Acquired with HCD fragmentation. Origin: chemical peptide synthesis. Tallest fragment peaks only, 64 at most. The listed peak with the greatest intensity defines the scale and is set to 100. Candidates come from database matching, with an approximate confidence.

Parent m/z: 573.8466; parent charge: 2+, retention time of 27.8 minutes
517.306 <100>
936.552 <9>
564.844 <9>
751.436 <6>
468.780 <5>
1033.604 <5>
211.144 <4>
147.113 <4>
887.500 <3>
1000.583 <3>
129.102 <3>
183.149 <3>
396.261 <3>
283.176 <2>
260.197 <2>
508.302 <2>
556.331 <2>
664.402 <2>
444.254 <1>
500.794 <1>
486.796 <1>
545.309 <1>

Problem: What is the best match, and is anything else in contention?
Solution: IPGKSGLYALK [0.99]

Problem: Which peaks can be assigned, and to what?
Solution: 517.306 -> y10(2+) | 936.552 -> y9 | 564.844 -> parent-H2O(2+) | 751.436 -> y7 | 468.780 -> y9(2+) | 1033.604 -> y10 | 211.144 -> b2 | 147.113 -> y1 | 887.500 -> b9 | 1000.583 -> b10 | 129.102 -> y1-H2O | 183.149 -> a2 | 396.261 -> b4 | 283.176 -> internal PGK | 260.197 -> y2 | 508.302 -> y10-H2O(2+) | 664.402 -> y6 | 444.254 -> b9(2+) | 500.794 -> b10(2+)

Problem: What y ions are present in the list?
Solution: y1, y2, y6, y7, y9 and y10.

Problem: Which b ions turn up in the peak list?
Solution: b2, b4, b9 and b10.

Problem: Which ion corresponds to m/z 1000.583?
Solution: The peak at m/z 1000.583 comes from b10, that is, the first 10 residues (IPGKSGLYAL), charge 1+.